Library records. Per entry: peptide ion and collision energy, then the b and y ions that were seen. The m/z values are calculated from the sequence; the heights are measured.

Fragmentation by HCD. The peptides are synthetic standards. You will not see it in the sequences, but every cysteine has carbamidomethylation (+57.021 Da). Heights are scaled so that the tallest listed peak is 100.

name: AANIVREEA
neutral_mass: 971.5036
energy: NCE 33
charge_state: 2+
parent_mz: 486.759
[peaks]
143.081,34 [b2]
257.124,40 [b3]
358.701,1 [y6^2]
370.208,5 [b4]
504.241,29 [y4]
603.310,100 [y5]
625.378,2 [b6]
716.394,36 [y6]
754.421,2 [b7]
830.437,53 [y7]
883.463,3 [b8]
901.474,7 [y8]

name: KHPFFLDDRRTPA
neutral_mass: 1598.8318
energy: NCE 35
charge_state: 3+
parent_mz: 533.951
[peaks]
187.108,4 [y2]
266.161,6 [b2]
300.682,6 [y5^2]
358.196,19 [y6^2]
545.786,3 [y9^2]
600.358,6 [y5]
619.320,6 [y10^2]
667.846,100 [y11^2]
715.385,1 [y6]
736.376,5 [y12^2]

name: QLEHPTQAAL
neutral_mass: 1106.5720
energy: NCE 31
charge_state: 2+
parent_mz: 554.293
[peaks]
132.102,100 [y1]
203.139,78 [y2]
242.150,12 [b2]
274.176,7 [y3]
353.680,7 [b6^2]
371.193,8 [b3]
417.709,49 [b7^2]
453.227,53 [b8^2]
508.251,23 [b4]
600.335,15 [y6]
706.352,40 [b6]
834.410,52 [b7]
866.437,8 [y8]
905.448,93 [b8]
976.485,42 [b9]

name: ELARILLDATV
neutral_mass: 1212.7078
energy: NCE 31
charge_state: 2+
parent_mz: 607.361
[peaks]
118.086,17 [y1]
219.134,69 [y2]
243.134,4 [b2]
290.171,4 [y3]
348.724,2 [b6^2]
405.198,1 [y4]
462.779,14 [b8^2]
470.272,7 [b4]
498.298,8 [b9^2]
518.282,2 [y5]
548.822,14 [b10^2]
583.356,8 [b5]
696.440,30 [b6]
809.524,39 [b7]
924.551,90 [b8]
971.588,6 [y9]
995.588,100 [b9]
1096.636,22 [b10]